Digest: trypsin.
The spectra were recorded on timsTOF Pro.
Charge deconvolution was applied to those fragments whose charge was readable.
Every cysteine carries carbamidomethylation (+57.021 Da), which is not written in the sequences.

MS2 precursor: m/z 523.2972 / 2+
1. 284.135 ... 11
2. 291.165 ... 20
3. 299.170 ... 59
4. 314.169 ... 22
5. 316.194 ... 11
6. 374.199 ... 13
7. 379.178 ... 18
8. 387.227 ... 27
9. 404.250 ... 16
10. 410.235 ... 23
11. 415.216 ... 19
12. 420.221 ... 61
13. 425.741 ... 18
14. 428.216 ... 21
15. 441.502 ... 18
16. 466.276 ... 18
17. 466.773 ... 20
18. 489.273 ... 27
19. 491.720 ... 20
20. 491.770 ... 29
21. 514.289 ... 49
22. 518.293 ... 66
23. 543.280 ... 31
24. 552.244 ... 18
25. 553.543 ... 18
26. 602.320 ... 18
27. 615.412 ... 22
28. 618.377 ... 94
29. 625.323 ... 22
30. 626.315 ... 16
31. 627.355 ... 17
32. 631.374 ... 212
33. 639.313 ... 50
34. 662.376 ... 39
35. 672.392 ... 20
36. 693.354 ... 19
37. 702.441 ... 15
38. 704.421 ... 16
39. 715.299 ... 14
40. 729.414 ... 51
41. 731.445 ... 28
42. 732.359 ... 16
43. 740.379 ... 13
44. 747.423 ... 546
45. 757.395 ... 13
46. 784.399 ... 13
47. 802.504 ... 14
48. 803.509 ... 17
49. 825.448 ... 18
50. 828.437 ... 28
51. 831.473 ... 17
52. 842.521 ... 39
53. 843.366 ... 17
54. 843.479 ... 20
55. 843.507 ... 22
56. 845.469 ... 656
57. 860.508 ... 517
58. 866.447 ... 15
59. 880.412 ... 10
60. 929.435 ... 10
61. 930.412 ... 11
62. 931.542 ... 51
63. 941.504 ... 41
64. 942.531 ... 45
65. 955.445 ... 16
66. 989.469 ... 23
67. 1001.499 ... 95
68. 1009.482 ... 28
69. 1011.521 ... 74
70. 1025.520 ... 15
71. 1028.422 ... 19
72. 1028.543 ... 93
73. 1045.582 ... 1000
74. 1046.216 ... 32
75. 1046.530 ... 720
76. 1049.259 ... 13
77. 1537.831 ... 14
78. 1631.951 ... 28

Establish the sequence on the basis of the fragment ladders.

For the precursor at m/z 523.2972 in charge state 2+, the neutral mass is 1044.580 Da.

Start at 19.018 (water plus a proton) and follow the y series from the C-terminus:
y 291.165: +272.147 = unidentified residues
y 404.250: +113.085 = L/I
y 618.377: +214.127 = a gap that could be L/I + T
y 747.423: +129.046 = E
y 860.508: +113.085 = L/I
y 931.542: +71.034 = A
From: last y ion; to: whole peptide (MH+); difference: 114.05 = N

b-ion ladder, read starting at the N-terminus, from a single proton (1.007):
b 299.170: +298.163 = unidentified residues
b 428.216: +129.046 = E

That gives NALE<gap 214.127>L<gap 272.147>; these steps do not settle the rest. L stands for leucine or isoleucine, which have the same mass.

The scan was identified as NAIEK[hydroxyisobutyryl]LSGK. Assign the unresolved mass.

214.127 = K[hydroxyisobutyryl] (calculated 214.132)
272.147 = SGK (calculated 272.148)
The whole peptide comes to 1044.582 Da, against 1044.580 measured.

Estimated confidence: probable, 90%
Assigned peaks:
- prec, 1045.582
- y6, 747.423
- y7, 860.508
- y5, 618.377
- b3, 299.170
- y6-H2O, 729.414
- y8, 931.542
- prec-H2O^2+, 514.289
- y4-NH3, 387.227
- b5-NH3, 625.323
- int. AIE, 314.169
- b4, 428.216
- y3, 291.165
- y8^2+ iso1, 466.773
- y7-NH3, 843.479
- y8^2+, 466.276
- y4, 404.250